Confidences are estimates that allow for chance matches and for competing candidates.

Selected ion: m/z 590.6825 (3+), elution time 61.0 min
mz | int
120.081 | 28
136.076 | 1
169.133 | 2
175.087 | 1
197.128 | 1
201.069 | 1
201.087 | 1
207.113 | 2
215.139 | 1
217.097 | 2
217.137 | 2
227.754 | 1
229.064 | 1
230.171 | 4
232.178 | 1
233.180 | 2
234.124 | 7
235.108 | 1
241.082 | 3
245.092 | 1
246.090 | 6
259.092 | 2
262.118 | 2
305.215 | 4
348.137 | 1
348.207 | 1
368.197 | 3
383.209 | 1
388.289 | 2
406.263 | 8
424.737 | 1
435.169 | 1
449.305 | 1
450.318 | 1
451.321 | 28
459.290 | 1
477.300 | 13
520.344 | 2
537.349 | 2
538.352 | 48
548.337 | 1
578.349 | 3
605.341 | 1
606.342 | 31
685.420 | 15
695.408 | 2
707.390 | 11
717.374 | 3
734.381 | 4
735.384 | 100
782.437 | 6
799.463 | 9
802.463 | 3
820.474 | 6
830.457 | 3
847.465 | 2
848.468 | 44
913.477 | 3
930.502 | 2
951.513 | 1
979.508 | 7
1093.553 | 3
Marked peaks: 477.30 = b2, 606.34 = b3, 735.38 = b4, 848.47 = b5, 459.29 = b2-H2O, 717.37 = b4-H2O, 830.46 = b5-H2O, 449.31 = a2, 578.35 = a3, 707.39 = a4, 820.47 = a5, 241.08 = int(EE-H2O), 259.09 = int(EE), 520.34 = int(SK(tmtpro)), 548.34 = int(K(tmtpro)D), 305.22 = tag ion
ID: (tmtpro)-ATEEISK(tmtpro)DLR
Estimated confidence: 65%
Also possible: something unlisted [35%]

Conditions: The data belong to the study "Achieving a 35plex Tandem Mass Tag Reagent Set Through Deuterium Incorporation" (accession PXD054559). The sample was taken from Homo sapiens. Conditions of this sample: material: cells. The digesting enzyme was trypsin. Fragment ions were generated by HCD.